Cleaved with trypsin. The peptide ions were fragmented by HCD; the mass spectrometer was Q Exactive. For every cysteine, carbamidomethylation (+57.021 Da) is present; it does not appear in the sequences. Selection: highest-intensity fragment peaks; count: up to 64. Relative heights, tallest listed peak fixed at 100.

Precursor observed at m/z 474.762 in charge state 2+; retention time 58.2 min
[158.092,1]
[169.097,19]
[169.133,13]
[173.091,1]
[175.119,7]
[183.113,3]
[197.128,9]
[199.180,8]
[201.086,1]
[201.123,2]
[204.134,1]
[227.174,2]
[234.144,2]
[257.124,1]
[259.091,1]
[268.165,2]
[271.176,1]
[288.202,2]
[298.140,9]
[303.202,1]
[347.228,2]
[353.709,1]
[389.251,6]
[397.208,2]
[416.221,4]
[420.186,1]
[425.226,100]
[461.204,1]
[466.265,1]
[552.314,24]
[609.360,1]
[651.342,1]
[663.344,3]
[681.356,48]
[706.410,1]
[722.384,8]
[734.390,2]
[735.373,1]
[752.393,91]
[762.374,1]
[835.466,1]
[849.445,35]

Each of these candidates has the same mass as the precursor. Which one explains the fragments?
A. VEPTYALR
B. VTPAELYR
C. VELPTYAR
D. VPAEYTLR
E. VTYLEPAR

Answer: D (VPAEYTLR). Matched b and y ions stand at 4 for A, 5 for B, 3 for C, 11 for D and 4 for E.

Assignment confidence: very strong, 99%
Peak identities: 425.226 -> y7^2, 752.393 -> y6, 681.356 -> y5, 849.445 -> y7, 552.314 -> y4, 169.097 -> int PA, 169.133 -> a2, 298.140 -> int PAE, 197.128 -> b2, 175.119 -> y1, 389.251 -> y3, 416.221 -> y7-H2O^2, 663.344 -> y5-H2O, 268.165 -> b3, 288.202 -> y2, 397.208 -> b4, 173.091 -> int AE-CO, 461.204 -> int PAEY, 271.176 -> y2-NH3, 158.092 -> y1-NH3, 201.086 -> int AE, 735.373 -> y6-NH3